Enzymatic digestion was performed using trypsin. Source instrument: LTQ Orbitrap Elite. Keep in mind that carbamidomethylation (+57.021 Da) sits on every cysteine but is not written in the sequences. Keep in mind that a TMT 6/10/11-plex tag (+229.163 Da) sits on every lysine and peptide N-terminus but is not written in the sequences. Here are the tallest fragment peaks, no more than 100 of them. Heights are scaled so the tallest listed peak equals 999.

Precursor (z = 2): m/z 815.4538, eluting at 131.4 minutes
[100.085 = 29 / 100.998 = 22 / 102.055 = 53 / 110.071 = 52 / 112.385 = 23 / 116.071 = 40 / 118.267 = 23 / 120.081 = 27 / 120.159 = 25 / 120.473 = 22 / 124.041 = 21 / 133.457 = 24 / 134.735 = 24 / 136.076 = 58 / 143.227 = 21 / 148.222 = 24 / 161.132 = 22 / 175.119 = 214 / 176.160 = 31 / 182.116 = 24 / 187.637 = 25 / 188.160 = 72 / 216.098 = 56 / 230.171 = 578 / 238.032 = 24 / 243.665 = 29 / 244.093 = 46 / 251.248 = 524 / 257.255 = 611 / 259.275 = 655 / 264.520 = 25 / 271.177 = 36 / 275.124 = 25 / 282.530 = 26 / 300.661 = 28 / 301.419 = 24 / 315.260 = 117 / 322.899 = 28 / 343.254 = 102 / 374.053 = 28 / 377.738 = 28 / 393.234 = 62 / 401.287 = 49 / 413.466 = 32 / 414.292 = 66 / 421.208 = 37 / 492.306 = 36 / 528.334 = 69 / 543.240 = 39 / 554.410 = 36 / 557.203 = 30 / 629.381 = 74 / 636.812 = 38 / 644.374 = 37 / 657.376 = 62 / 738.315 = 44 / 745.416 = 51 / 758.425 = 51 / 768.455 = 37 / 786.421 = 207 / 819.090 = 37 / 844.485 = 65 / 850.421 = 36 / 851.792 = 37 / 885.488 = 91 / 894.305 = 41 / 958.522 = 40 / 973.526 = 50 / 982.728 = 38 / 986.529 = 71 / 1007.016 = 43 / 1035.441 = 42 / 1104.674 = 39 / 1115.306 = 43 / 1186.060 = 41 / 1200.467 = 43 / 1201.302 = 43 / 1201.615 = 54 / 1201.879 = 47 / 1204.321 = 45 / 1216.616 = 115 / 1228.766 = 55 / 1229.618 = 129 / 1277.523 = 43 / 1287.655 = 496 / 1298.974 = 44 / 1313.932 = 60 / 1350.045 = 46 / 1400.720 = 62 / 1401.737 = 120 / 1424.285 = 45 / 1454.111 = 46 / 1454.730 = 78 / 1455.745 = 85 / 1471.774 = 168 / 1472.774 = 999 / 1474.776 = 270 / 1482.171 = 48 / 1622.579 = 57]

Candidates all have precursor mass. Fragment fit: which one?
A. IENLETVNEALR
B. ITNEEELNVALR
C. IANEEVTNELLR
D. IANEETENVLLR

C
b and y ions that find a matching peak: 3 for A, 3 for B, 16 for C and 12 for D.

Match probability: 99%
Ion assignments: 175.119 (y1); 401.287 (y3); 644.374 (y5); 745.416 (y6); 844.485 (y7); 973.526 (y8); 1216.616 (y10); 1287.655 (y11); 343.254 (b1); 414.292 (b2); 528.334 (b3); 657.376 (b4); 786.421 (b5); 885.488 (b6); 986.529 (b7); 1229.618 (b9); 271.177 (y2-NH3); 315.260 (a1); 629.381 (a4); 758.425 (a5); 102.055 (imm E); 230.171 (intact tag)